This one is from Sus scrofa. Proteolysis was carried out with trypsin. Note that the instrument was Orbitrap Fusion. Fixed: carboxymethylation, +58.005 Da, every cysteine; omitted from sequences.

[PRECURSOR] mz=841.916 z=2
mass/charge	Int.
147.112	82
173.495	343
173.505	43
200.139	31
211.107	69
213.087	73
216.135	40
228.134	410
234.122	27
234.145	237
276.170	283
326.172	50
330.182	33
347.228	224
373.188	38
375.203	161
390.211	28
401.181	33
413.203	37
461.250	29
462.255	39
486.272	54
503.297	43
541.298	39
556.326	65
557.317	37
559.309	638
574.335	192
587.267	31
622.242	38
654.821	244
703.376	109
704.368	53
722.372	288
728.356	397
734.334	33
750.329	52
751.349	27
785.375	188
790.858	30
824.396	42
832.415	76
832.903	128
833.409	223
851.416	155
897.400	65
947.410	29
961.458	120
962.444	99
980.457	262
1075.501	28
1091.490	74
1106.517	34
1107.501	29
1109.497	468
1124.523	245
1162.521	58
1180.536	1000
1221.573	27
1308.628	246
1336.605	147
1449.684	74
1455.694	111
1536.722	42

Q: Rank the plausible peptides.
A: {"LNFKAEEEYPDLSK": "firm"}

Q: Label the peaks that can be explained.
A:
147.11	y_1+
200.14	a_2+
211.11	b_2-NH3+
213.09	internal PD
216.14	y_2-H2O+
228.13	b_2+
234.15	y_2+
276.17	internal FK
326.17	internal PDL
347.23	y_3+
375.20	b_3+
390.21	internal NFK
413.20	internal PDLS
461.25	internal NFKA
462.26	y_4+
486.27	b_4-NH3+
503.30	b_4+
541.30	y_5-H2O+
556.33	b_5-H2O+
559.31	y_5+
574.34	b_5+
654.82	y_11++
703.38	b_6+
704.37	y_6-H2O+
722.37	y_6+
728.36	y_12++
785.38	y_13++
832.42	b_7+
832.90	precursor-H2O++
833.41	precursor-NH3++
851.42	y_7+
961.46	b_8+
962.44	y_8-H2O+
980.46	y_8+
1091.49	y_9-H2O+
1106.52	b_9-H2O+
1107.50	b_9-NH3+
1109.50	y_9+
1124.52	b_9+
1162.52	y_10-H2O+
1180.54	y_10+
1221.57	b_10+
1308.63	y_11+
1336.61	b_11+
1449.68	b_12+
1455.69	y_12+
1536.72	b_13+

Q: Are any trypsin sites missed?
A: 1 altogether: after K4.

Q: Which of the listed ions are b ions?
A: b2, b3, b4, b5, b6, b7, b8, b9, b10, b11, b12 and b13.

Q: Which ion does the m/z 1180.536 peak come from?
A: The ion y_10+ gives the peak at m/z 1180.536; it corresponds to the last 10 residues (AEEEYPDLSK), charge 1+.

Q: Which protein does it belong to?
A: Creatine kinase M-type (CKM, Q5XLD3), residues 12 to 25.